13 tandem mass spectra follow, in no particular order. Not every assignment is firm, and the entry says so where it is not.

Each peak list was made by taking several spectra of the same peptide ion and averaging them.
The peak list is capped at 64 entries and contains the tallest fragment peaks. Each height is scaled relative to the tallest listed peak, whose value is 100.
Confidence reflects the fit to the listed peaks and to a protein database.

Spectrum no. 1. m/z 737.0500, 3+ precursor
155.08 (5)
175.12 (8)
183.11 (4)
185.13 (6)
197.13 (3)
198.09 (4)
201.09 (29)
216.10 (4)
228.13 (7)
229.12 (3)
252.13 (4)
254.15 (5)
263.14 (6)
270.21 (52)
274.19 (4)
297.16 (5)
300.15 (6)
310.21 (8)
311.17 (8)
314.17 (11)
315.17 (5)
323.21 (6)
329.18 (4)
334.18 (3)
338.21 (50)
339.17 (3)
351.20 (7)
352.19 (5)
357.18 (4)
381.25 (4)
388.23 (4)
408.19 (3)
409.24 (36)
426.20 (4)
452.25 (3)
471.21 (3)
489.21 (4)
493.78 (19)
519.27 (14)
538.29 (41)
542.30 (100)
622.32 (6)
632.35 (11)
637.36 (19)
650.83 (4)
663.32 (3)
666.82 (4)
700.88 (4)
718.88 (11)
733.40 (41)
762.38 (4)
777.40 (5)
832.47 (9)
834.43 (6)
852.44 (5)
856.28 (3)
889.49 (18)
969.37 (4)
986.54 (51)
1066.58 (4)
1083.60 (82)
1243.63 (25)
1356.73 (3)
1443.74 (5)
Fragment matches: 155.08 is internal-PG; 175.12 is y1; 185.13 is internal-LA; 197.13 is a2; 201.09 is internal-AE; 229.12 is internal-EV; 252.13 is internal-PPG; 254.15 is internal-PGV; 274.19 is y2; 300.15 is internal-AEV; 310.21 is a3; 314.17 is internal-LAE; 338.21 is b3; 351.20 is internal-PPGV; 381.25 is a4; 388.23 is y3; 409.24 is b4; 452.25 is internal-PPGVT; 493.78 is y9²⁺; 519.27 is y4; 538.29 is b5; 542.30 is y10²⁺; 622.32 is y11²⁺; 632.35 is y5; 637.36 is b6; 733.40 is y6; 832.47 is y7; 889.49 is y8; 986.54 is y9; 1066.58 is y10-NH3; 1083.60 is y10; 1243.63 is y11; 1443.74 is y13
Possible peptides:
- Q(pyro)LLAEVQ(deam)SIC(cam)PPGVTIMNVR, confident, 98%
Cleavages seen: 16 of 19
Species: Escherichia coli
Residues whose order the peaks leave open: Q1-L3, S8-I9

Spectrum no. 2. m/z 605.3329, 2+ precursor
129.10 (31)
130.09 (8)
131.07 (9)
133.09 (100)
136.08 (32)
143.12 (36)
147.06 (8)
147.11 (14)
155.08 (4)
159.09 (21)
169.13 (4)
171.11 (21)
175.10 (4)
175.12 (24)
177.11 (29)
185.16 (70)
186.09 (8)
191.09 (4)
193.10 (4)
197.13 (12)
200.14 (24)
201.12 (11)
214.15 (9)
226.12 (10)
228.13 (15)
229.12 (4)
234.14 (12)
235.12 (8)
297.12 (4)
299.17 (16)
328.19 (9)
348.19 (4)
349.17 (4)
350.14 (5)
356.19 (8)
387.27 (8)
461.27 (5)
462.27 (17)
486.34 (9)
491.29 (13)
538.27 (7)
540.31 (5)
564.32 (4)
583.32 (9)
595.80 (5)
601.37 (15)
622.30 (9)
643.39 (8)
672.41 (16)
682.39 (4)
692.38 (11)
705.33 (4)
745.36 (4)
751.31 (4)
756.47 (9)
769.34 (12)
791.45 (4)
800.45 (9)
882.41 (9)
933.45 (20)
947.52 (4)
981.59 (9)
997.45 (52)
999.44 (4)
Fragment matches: 175.12 is y1; 197.13 is a2; 328.19 is y6-NH3²⁺; 387.27 is y3; 486.34 is y4; 538.27 is b5; 601.37 is y5; 672.41 is y6; 800.45 is y7
Possible peptides:
- Q(pyro)LANQADVLVR, fairly confident, 90%
Cleavages seen: 6 of 10
Species: Escherichia coli
Residues whose order the peaks leave open: Q1-N4, L9-V10

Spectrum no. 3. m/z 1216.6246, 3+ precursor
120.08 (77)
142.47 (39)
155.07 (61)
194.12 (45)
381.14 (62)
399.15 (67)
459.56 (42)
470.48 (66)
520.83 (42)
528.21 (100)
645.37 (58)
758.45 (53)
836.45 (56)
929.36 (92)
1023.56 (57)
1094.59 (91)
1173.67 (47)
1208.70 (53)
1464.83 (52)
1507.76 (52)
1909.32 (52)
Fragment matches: 120.08 is F immonium; 381.14 is b4-H2O; 399.15 is b4; 528.21 is b5-H2O; 645.37 is y6; 758.45 is y7; 929.36 is b9-H2O; 1023.56 is y9; 1094.59 is y10; 1173.67 is y21²⁺
Possible peptides:
- Q(pyro)EASFDGQTLELTGTEFTLLYLLAQHLGQVVSR, tentative, 60%
- other, tentative, 40%

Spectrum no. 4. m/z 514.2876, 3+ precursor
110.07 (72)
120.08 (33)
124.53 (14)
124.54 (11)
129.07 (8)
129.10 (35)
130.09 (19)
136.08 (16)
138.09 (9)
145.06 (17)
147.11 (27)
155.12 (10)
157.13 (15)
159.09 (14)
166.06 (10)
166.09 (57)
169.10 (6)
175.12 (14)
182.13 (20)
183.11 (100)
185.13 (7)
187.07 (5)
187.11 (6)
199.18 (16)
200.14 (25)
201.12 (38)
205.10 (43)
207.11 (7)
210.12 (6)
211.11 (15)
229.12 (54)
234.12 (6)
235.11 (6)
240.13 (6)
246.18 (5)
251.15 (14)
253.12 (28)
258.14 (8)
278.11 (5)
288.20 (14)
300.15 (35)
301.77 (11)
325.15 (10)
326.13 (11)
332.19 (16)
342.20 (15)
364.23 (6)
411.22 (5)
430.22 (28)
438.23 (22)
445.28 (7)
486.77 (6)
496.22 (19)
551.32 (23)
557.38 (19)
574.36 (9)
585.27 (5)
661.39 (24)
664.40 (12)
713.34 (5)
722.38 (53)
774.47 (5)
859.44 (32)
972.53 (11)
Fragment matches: 110.07 is H immonium; 129.10 is y1-H2O; 130.09 is y1-NH3; 136.08 is Y immonium; 138.09 is y2²⁺; 147.11 is y1; 200.14 is a2; 210.12 is b2-H2O; 211.11 is b2-NH3; 258.14 is y2-NH3; 278.11 is internal-GGY; 325.15 is b3-H2O; 326.13 is b3-NH3; 332.19 is y3; 342.20 is internal-DLI; 364.23 is internal-IIH; 430.22 is y8²⁺; 438.23 is b4-H2O; 445.28 is y4; 486.77 is y9²⁺; 551.32 is b5-H2O; 664.40 is b6-H2O; 722.38 is y7; 859.44 is y8; 972.53 is y9
Possible peptides:
- QVDLIIHGGYLGQK, confident, 99%
Cleavages seen: 7 of 13
Species: Escherichia coli
Residues whose order the peaks leave open: Q1-I5, G8-Y10

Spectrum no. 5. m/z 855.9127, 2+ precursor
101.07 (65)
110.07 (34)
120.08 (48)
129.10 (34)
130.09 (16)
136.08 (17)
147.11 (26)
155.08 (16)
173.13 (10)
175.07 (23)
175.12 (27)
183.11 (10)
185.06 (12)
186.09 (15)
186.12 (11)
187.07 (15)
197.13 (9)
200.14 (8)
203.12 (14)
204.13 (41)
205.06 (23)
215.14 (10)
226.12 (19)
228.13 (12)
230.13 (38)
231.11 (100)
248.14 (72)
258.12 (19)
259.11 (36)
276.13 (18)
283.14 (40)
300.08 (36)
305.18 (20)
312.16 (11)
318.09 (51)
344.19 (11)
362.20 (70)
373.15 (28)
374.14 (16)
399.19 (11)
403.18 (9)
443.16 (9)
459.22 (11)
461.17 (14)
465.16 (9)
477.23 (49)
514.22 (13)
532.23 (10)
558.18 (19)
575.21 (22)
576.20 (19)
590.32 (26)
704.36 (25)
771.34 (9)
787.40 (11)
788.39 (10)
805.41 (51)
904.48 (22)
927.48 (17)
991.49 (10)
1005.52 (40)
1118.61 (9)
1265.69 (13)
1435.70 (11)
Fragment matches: 101.07 is a1; 120.08 is F immonium; 129.10 is y1-H2O; 130.09 is y1-NH3; 147.11 is y1; 186.12 is y2-H2O; 197.13 is internal-IT-H2O; 200.14 is internal-NL-CO; 204.13 is y2; 215.14 is internal-IT; 228.13 is internal-NL; 248.14 is a2; 258.12 is b2-H2O; 259.11 is b2-NH3; 276.13 is b2; 300.08 is internal-N(deam)SD-H2O; 305.18 is y3; 318.09 is internal-N(deam)SD; 344.19 is y4-H2O; 362.20 is y4; 373.15 is b3-H2O; 374.14 is b3-NH3; 459.22 is y5-H2O; 461.17 is b4-NH3; 465.16 is internal-FN(deam)SD; 477.23 is y5; 575.21 is b5-H2O; 576.20 is b5-NH3; 590.32 is y6; 704.36 is y7; 787.40 is y8-H2O; 805.41 is y8; 904.48 is y9; 1005.52 is y10; 1118.61 is y11; 1435.70 is y14
Possible peptides:
- QFN(deam)SDITVTNLDGTGK, confident, 99%
Cleavages seen: 12 of 15
Species: Escherichia coli
Residues whose order the peaks leave open: Q1-F2, N3-D5

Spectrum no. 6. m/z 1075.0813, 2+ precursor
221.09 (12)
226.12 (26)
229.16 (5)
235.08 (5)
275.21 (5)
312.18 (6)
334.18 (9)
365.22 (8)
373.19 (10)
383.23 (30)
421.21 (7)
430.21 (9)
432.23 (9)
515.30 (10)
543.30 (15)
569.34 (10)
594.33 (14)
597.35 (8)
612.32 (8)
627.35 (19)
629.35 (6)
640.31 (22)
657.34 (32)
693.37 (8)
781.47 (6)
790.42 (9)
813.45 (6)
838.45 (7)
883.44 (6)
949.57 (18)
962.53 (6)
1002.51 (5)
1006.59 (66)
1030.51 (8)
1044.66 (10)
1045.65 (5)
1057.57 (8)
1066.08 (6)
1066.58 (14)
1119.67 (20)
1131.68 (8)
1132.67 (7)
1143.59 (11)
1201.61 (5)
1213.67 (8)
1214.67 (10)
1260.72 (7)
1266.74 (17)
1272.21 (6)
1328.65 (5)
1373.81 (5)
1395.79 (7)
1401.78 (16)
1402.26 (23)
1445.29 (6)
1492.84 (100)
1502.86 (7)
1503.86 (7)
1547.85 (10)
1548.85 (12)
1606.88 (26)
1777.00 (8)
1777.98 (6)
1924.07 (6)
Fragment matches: 226.12 is b2; 312.18 is y2; 373.19 is b3; 430.21 is b4; 432.23 is internal-FGLN; 515.30 is a5; 543.30 is b5; 597.35 is y5; 629.35 is a6; 640.31 is b6-NH3; 657.34 is b6; 781.47 is y7; 883.44 is b8; 949.57 is y9; 962.53 is y18²⁺; 1002.51 is a9; 1006.59 is y10; 1030.51 is b9; 1066.08 is parent-H2O²⁺; 1066.58 is parent-NH3²⁺; 1119.67 is y11; 1143.59 is b10; 1266.74 is y12; 1395.79 is y13; 1492.84 is y14; 1606.88 is y15; 1777.00 is y17; 1777.98 is y17 13C; 1924.07 is y18
Possible peptides:
- PQFGLNPEFIGPAAITLAHR, confident, 99%
Cleavages seen: 13 of 19
Species: Escherichia coli
Residues whose order the peaks leave open: P1-Q2, P12-A13, A14-I15, T16-A18, H19-R20

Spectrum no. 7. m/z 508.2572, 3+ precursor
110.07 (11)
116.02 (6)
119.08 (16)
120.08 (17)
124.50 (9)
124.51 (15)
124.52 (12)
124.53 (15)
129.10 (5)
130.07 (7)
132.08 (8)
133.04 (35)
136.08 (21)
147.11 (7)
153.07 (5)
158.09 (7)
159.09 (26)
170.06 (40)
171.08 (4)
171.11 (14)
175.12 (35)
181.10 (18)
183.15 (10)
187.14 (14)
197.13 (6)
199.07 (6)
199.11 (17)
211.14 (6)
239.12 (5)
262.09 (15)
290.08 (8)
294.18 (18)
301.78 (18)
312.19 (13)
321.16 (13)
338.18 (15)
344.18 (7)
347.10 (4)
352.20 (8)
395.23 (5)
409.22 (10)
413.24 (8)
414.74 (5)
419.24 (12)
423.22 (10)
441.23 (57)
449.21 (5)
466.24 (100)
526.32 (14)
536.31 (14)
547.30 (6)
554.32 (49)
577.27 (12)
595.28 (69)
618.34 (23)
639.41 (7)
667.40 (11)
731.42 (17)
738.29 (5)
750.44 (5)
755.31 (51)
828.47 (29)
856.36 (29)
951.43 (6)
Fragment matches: 133.04 is C(cam) immonium; 136.08 is Y immonium; 158.09 is y1-NH3; 171.11 is a2; 175.12 is y1; 181.10 is b2-H2O; 199.11 is b2; 262.09 is internal-TC(cam); 290.08 is internal-C(cam)E; 294.18 is b3-H2O; 312.19 is b3; 321.16 is y2-NH3; 338.18 is y2; 344.18 is internal-TLE; 347.10 is internal-C(cam)EG; 409.22 is y3; 413.24 is a4; 423.22 is b4-H2O; 441.23 is b4; 449.21 is y4-NH3; 466.24 is y4; 526.32 is a5; 536.31 is b5-H2O; 554.32 is b5; 577.27 is y5-H2O; 595.28 is y5; 639.41 is a6; 667.40 is b6; 738.29 is y6-NH3; 750.44 is b7-H2O; 755.31 is y6; 856.36 is y7; 951.43 is y8-H2O
Possible peptides:
- PTLELLTC(cam)EGAYR, confident, 99%
Cleavages seen: 11 of 12
Species: Escherichia coli
Residues whose order the peaks leave open: P1-T2

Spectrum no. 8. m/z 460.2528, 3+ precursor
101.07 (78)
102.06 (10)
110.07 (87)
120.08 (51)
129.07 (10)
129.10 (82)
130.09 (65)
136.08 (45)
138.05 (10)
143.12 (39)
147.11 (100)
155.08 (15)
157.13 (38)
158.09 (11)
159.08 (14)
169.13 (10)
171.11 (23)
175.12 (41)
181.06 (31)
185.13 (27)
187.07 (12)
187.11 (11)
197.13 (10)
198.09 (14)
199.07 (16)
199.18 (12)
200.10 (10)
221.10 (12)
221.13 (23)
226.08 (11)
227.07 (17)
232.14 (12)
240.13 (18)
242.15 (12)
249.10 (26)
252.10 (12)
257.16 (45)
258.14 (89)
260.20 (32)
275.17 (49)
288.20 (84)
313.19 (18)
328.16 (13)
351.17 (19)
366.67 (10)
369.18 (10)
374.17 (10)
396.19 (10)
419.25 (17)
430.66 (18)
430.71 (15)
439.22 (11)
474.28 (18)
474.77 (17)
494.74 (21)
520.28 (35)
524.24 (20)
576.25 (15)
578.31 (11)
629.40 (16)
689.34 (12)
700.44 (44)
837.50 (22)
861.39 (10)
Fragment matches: 101.07 is a1; 110.07 is H immonium; 129.10 is y1-H2O; 130.09 is y1-NH3; 147.11 is y1; 226.08 is b2-H2O; 227.07 is b2-NH3; 260.20 is y2; 328.16 is internal-AQQ; 366.67 is b7-H2O²⁺; 396.19 is b4-H2O; 419.25 is y7²⁺; 474.77 is y8-NH3²⁺; 494.74 is b9-H2O²⁺; 524.24 is b5-H2O; 629.40 is y5; 700.44 is y6; 837.50 is y7; 861.39 is b8-NH3
Possible peptides:
- QDAVQHAQQLLK, fairly confident, 90%
Cleavages seen: 5 of 11
Species: Escherichia coli
Residues whose order the peaks leave open: Q1-Q5, Q8-L10

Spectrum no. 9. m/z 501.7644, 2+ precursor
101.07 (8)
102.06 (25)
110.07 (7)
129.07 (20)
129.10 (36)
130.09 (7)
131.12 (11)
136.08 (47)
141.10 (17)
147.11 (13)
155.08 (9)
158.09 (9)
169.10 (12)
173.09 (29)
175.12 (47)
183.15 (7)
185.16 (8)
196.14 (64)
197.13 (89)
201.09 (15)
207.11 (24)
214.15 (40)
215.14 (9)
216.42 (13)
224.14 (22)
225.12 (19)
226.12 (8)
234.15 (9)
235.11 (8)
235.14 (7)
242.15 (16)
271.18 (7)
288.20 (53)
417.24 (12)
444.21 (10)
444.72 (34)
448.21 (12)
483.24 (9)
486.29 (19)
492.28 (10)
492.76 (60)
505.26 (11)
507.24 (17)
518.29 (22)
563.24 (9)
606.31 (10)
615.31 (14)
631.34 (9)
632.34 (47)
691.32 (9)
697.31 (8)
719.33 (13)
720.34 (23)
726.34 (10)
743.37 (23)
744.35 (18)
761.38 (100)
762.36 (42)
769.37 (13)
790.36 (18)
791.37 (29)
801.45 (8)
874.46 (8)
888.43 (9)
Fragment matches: 101.07 is a1; 102.06 is E immonium; 158.09 is y1-NH3; 175.12 is y1; 214.15 is a2; 224.14 is b2-H2O; 225.12 is b2-NH3; 242.15 is b2; 271.18 is y2-NH3; 288.20 is y2; 417.24 is y3; 492.76 is parent-H2O²⁺; 518.29 is y4; 615.31 is y5-NH3; 632.34 is y5; 697.31 is b6-H2O; 743.37 is y6-H2O; 744.35 is y6-NH3; 761.38 is y6; 874.46 is y7
Possible peptides:
- QIENTELR, confident, 99%
Cleavages seen: 7 of 7
Residues whose order the peaks leave open: none

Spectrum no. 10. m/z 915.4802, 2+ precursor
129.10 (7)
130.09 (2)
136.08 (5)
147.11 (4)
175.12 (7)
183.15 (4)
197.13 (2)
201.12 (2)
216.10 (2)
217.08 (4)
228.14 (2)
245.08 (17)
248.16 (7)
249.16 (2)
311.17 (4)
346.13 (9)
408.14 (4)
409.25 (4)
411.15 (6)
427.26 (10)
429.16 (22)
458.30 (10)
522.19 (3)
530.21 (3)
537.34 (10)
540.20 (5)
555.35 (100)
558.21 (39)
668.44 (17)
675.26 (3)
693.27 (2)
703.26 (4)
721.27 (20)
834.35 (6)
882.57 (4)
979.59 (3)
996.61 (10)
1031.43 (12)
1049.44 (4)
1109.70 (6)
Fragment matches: 129.10 is y1-H2O; 130.09 is y1-NH3; 136.08 is Y immonium; 147.11 is y1; 216.10 is internal-NT; 217.08 is internal-TD; 228.14 is internal-IN; 245.08 is internal-DE; 248.16 is y2; 249.16 is y2 13C; 346.13 is internal-TDE; 408.14 is internal-DEY; 409.25 is internal-PPLT; 411.15 is b4-H2O; 429.16 is b4; 458.30 is y4; 530.21 is a5; 537.34 is y5-H2O; 540.20 is b5-H2O; 555.35 is y5; 558.21 is b5; 668.44 is y6; 693.27 is a6; 703.26 is b6-H2O; 721.27 is b6; 834.35 is b7; 882.57 is y8; 979.59 is y9-NH3; 996.61 is y9; 1031.43 is b9-H2O; 1049.44 is b9; 1109.70 is y10
Possible peptides:
- Q(pyro)TTDEYINTILPPLTK, confident, 99%
Cleavages seen: 11 of 15
Species: Escherichia coli
Residues whose order the peaks leave open: Q1-D4, P13-L14

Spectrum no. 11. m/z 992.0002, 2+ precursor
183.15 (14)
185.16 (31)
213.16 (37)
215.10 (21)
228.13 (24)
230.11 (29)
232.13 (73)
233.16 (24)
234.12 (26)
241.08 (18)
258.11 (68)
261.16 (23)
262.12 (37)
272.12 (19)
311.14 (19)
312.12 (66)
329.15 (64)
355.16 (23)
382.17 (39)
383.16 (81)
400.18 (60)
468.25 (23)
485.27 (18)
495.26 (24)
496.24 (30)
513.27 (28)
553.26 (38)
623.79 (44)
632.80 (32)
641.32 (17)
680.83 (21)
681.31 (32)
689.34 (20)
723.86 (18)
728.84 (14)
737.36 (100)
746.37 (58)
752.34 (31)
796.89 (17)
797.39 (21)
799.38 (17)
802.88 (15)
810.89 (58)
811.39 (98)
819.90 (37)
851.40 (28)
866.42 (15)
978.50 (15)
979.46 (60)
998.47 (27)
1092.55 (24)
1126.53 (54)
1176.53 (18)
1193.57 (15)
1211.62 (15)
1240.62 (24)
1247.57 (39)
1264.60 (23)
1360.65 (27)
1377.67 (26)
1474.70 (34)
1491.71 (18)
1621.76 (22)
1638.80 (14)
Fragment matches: 185.16 is internal-IV-CO; 213.16 is internal-IV; 215.10 is y2-NH3; 228.13 is internal-LN; 230.11 is a2; 232.13 is y2; 233.16 is internal-FI-CO; 234.12 is internal-NF-CO; 241.08 is b2-NH3; 258.11 is b2; 261.16 is internal-FI; 262.12 is internal-NF; 272.12 is internal-EAA; 311.14 is b3-H2O; 312.12 is b3-NH3; 329.15 is b3; 382.17 is b4-H2O; 383.16 is b4-NH3; 400.18 is b4; 485.27 is a5; 495.26 is b5-H2O; 496.24 is b5-NH3; 513.27 is b5; 553.26 is b6-NH3; 623.79 is b14-H2O²⁺; 632.80 is b14²⁺; 641.32 is b7; 680.83 is b15-NH3²⁺; 681.31 is b8-NH3; 689.34 is b15²⁺; 737.36 is b16-H2O²⁺; 746.37 is b16²⁺; 810.89 is b17-H2O²⁺; 811.39 is b17-NH3²⁺; 819.90 is b17²⁺; 1126.53 is y10-NH3; 1176.53 is b13-NH3; 1193.57 is b13; 1247.57 is b14-NH3; 1264.60 is b14; 1360.65 is b15-NH3; 1377.67 is b15; 1474.70 is b16-NH3; 1491.71 is b16; 1621.76 is b17-NH3; 1638.80 is b17
Possible peptides:
- QEAALGAGAAHSEALNFIVN, confident, 99%
Cleavages seen: 11 of 19
Species: Escherichia coli
Residues whose order the peaks leave open: Q1-E2, G6-A7, G8-E13, V19-N20

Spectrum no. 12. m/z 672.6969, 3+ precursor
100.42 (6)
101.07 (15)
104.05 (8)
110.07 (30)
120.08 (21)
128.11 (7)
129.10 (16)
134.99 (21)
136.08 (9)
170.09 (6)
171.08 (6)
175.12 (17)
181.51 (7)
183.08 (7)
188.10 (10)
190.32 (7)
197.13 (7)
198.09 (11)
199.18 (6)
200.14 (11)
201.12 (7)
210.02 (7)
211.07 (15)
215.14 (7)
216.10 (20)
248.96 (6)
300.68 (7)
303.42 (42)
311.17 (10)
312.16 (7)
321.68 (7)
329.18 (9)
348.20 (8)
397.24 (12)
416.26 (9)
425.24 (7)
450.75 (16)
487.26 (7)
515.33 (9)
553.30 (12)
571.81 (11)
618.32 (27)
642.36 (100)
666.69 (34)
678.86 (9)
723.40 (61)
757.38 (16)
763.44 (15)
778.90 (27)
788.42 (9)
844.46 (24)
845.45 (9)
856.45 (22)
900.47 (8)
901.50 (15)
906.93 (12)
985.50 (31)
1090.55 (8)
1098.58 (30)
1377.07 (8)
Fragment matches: 101.07 is a1; 110.07 is H immonium; 175.12 is y1; 188.10 is a2; 198.09 is b2-H2O; 201.12 is internal-SL; 216.10 is b2; 311.17 is b3-H2O; 312.16 is b3-NH3; 321.68 is y5²⁺; 329.18 is b3; 348.20 is internal-PLH; 416.26 is y3; 425.24 is b4-NH3; 450.75 is b8-H2O²⁺; 553.30 is b5-H2O; 571.81 is b10-H2O²⁺; 618.32 is y10²⁺; 642.36 is y5; 666.69 is parent-H2O³⁺; 678.86 is b12-H2O²⁺; 723.40 is y12²⁺; 757.38 is y6; 763.44 is b7-H2O; 778.90 is y13-H2O²⁺; 844.46 is y14²⁺; 856.45 is y7; 901.50 is b8-NH3; 985.50 is y8; 1098.58 is y9
Possible peptides:
- QSLLEPLHLEVDPEIQR, confident, 99%
Cleavages seen: 11 of 16
Residues whose order the peaks leave open: Q1-S2, L4-E5, P6-L7, P13-E14, I15-Q16

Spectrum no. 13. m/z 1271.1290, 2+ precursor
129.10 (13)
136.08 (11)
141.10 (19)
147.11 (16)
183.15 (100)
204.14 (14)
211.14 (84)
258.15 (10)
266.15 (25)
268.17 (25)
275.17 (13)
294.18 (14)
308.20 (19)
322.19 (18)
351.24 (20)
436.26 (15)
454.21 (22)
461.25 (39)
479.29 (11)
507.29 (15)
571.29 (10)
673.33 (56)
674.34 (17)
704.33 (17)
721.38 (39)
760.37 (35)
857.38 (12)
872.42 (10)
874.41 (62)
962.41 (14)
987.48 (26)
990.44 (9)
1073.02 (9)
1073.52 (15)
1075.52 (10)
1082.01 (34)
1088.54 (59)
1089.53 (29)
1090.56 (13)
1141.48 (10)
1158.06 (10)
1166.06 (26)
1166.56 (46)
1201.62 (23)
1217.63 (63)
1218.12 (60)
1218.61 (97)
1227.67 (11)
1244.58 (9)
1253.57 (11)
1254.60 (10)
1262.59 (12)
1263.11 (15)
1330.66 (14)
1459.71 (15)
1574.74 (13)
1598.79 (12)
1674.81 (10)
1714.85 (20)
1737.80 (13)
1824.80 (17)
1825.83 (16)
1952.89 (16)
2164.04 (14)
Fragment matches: 129.10 is y1-H2O; 136.08 is Y immonium; 147.11 is y1; 183.15 is a2; 211.14 is b2; 258.15 is y2-NH3; 266.15 is internal-PAP; 268.17 is internal-PIG; 275.17 is y2; 308.20 is b3; 436.26 is internal-PAPIG; 461.25 is y3; 507.29 is internal-PAPIGA; 673.33 is y5; 674.34 is y5 13C; 760.37 is y6; 857.38 is y7-NH3; 874.41 is y7; 987.48 is y8; 1073.02 is y19-H2O²⁺; 1073.52 is y19-NH3²⁺; 1082.01 is y19²⁺; 1088.54 is y9; 1089.53 is y9 13C; 1166.06 is y21²⁺; 1166.56 is y21²⁺ 13C; 1201.62 is y10; 1330.66 is y11; 1459.71 is y12; 1574.74 is y13; 1737.80 is y14; 1952.89 is y17
Possible peptides:
- PIPAPIGASYDEEITINSPDWQK, confident, 99%
Cleavages seen: 17 of 22
Residues whose order the peaks leave open: P1-I2, P5-I6, G7-S9, P19-D20

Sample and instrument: Organism(s): Escherichia coli. Fragmentation method: HCD.